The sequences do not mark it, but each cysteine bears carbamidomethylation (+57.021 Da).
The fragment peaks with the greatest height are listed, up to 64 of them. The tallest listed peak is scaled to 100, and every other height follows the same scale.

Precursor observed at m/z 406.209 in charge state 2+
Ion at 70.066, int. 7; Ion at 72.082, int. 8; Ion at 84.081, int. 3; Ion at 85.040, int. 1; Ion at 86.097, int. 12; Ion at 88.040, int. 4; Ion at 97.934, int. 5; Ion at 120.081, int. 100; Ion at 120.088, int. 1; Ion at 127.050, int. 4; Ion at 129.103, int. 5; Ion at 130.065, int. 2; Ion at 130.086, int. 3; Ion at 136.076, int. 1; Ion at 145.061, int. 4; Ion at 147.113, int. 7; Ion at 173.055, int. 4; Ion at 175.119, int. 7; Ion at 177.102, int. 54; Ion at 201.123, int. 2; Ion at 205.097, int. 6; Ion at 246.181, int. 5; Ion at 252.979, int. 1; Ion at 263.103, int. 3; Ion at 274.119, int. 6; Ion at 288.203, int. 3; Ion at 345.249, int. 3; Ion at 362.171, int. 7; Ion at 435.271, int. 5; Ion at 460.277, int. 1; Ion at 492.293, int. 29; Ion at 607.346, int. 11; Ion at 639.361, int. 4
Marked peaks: [(175.119, "y1"), (288.203, "y2"), (435.271, "y3"), (492.293, "y4"), (639.361, "y5"), (173.055, "b2"), (88.040, "a1"), (145.061, "a2"), (177.102, "int GF-CO"), (205.097, "int GF"), (86.097, "imm L/I"), (120.081, "imm F")]
ID: DGFGFIR (near certain, 99%)
Molecular formula: C38H54N10O10
Matched intensity: 73%
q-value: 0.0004
Source protein: CSD domain-containing protein (NEMVEDRAFT_v1g105520, A7S5I4)
Organism: Nematostella vectensis
Residues whose order the peaks leave open: D1-G2

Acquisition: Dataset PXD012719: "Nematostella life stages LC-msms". Sample origin: Nematostella vectensis. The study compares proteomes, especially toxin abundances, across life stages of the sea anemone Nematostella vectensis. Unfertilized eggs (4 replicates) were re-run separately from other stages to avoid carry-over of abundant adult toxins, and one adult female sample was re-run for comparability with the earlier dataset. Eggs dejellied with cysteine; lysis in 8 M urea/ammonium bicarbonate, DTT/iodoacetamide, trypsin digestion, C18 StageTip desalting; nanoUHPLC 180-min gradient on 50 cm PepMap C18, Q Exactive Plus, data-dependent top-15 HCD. Digest: trypsin. For these spectra the fragmentation method was HCD.